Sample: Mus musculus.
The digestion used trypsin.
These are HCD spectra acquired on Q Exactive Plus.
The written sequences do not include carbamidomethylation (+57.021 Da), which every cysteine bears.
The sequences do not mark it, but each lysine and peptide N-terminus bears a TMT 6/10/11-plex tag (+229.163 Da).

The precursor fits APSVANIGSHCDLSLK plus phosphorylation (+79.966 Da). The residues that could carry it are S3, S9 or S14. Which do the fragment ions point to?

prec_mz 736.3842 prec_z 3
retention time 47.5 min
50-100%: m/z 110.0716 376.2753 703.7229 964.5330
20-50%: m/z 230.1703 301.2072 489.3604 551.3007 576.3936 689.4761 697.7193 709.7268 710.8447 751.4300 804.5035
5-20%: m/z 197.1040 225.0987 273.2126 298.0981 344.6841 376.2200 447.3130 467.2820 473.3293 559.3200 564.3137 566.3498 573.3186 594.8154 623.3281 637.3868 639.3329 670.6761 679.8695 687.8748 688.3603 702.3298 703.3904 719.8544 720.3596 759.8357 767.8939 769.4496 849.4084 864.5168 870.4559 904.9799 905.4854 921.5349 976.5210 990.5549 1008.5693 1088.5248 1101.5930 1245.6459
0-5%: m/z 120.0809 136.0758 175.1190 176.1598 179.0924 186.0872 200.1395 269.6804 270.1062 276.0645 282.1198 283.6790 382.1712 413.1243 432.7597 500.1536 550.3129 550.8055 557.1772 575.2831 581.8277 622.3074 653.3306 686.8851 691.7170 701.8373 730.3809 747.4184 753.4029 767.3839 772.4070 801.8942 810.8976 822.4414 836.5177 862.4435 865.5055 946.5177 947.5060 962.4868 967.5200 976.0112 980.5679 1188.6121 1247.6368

Agreement with y9++ at 623.3281, b6 at 849.4084 and y9 at 1245.6459 is found for S3 but not for S9. For y3 at 576.3936, y5 at 804.5035 and y6 at 964.5330, S3 gives a match and placement on S14 gives none. Assigned site S3: APS(ph)VANIGSHCDLSLK.

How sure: high, 99%
Marked peaks:
m/z 376.2753: y1
m/z 489.3604: y2
m/z 576.3936: y3
m/z 689.4761: y4
m/z 804.5035: y5
m/z 964.5330: y6
m/z 1101.5930: y7
m/z 551.3007: y7++
m/z 594.8154: y8++
m/z 1245.6459: y9
m/z 623.3281: y9++
m/z 679.8695: y10++
m/z 772.4070: y12++
m/z 301.2072: b1
m/z 849.4084: b6
m/z 962.4868: b7
m/z 622.3074: b10++
m/z 759.8357: b12++
m/z 946.5177: y6-H2O
m/z 947.5060: y6-NH3
m/z 904.9799: y15-H3PO4++
m/z 467.2820: b3-H3PO4
m/z 566.3498: b4-H3PO4
m/z 637.3868: b5-H3PO4
m/z 751.4300: b6-H3PO4
m/z 864.5168: b7-H3PO4
m/z 921.5349: b8-H3PO4
m/z 1008.5693: b9-H3PO4
m/z 1088.5248: b9-H2O
m/z 573.3186: b10-H3PO4++
m/z 653.3306: b11-H3PO4++
m/z 710.8447: b12-H3PO4++
m/z 767.3839: b13-H3PO4++
m/z 810.8976: b14-H3PO4++
m/z 273.2126: a1
m/z 703.7229: prec-H3PO4+++
m/z 730.3809: prec-H2O+++
m/z 186.0872: int(AN)
m/z 197.1040: int(SH-CO)
m/z 225.0987: int(SH)
m/z 276.0645: int(CD)
m/z 282.1198: int(GSH)
m/z 298.0981: int(HC)
m/z 413.1243: int(HCD)
m/z 500.1536: int(SHCD)
m/z 110.0716: immonium H
m/z 230.1703: tag ion
m/z 905.4854: y15-H3PO4++ M+1